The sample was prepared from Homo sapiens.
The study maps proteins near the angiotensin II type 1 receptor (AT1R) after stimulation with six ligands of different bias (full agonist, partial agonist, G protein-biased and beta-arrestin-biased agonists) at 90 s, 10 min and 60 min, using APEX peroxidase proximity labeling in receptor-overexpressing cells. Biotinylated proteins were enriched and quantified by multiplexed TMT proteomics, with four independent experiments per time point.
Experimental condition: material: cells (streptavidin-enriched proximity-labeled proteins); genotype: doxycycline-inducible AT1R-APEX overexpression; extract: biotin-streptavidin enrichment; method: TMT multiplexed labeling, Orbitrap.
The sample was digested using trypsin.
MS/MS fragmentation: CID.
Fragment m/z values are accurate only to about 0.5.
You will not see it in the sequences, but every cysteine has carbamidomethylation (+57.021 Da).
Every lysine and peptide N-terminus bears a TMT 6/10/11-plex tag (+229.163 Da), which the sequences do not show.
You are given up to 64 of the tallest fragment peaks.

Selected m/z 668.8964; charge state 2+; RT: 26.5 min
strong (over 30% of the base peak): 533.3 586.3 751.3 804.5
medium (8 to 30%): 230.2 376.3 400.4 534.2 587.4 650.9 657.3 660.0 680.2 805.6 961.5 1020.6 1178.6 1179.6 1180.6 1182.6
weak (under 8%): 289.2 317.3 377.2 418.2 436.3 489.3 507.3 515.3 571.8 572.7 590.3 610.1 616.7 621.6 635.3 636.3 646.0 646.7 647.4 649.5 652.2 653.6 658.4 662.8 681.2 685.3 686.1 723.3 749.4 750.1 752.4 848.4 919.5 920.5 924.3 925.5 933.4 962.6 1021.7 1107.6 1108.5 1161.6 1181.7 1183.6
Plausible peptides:
- STDFAPIK: high, 99%
Theoretical neutral mass: 1335.7804 Da
Cleavages seen: 7 of 7
Species: Homo sapiens
Precursor neutral mass: 1335.778 Da
Ion assignments: 289.2 [a1], 317.3 [b1], 376.3 [y1], 377.2 [y1 13C], 418.2 [b2], 489.3 [y2], 515.3 [b3-H2O], 533.3 [b3], 534.2 [b3 13C], 586.3 [y3], 587.4 [y3 13C], 657.3 [y4], 658.4 [y4 13C], 660.0 [precursor-H2O^2+], 680.2 [b4], 681.2 [b4 13C], 751.3 [b5], 752.4 [b5 13C], 804.5 [y5], 805.6 [y5 13C], 848.4 [b6], 919.5 [y6], 920.5 [y6 13C], 961.5 [b7], 962.6 [b7 13C], 1020.6 [y7], 1021.7 [y7 13C]